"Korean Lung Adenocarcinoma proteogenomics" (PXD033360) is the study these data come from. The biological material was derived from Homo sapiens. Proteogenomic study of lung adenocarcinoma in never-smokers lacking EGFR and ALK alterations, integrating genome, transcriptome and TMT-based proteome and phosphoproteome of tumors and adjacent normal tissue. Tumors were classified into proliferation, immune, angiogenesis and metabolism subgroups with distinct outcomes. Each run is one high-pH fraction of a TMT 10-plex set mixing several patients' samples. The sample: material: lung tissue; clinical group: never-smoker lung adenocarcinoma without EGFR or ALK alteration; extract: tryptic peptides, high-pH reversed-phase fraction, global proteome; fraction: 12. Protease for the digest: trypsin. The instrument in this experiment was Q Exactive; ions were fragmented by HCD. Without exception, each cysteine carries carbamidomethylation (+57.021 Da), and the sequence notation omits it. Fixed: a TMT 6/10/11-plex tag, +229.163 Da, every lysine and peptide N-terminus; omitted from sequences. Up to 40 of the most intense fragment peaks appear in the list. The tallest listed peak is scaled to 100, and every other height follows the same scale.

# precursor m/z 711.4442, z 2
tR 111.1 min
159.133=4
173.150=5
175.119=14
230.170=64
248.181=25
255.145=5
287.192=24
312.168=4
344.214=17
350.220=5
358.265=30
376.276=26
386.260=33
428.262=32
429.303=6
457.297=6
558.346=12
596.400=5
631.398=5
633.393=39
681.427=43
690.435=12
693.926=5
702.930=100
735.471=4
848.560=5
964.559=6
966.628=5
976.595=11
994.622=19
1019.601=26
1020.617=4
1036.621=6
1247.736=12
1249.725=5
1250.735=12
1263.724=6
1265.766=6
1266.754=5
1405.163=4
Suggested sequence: GVPIRLEVGPR, firm
Modifications: only the fixed ones
Formula: C61[13C]4H113N18[15N]O16
Monoisotopic mass: 1420.8717 Da
Mass error: +1.5 ppm
Intensity explained: 57%
Bond coverage: 5 of 10
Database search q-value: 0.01
Taxon: Homo sapiens
Measured neutral mass: 1420.874 Da
Order taken from the database: P3-I4, R5-E7, V8-P10
Fragment matches:
175.119	y1 +R
428.262	y4 +VGP
1036.621	y9
287.192	b1 +G
386.260	b2 +V
596.400	b4 +PI
994.622	b7 +RLE
255.145	y2-NH3
312.168	y3-NH3
1019.601	y9-NH3
735.471	b5-NH3
848.560	b6-NH3
358.265	a2
966.628	a7
702.930	prec-NH3 2+
230.170	tag ion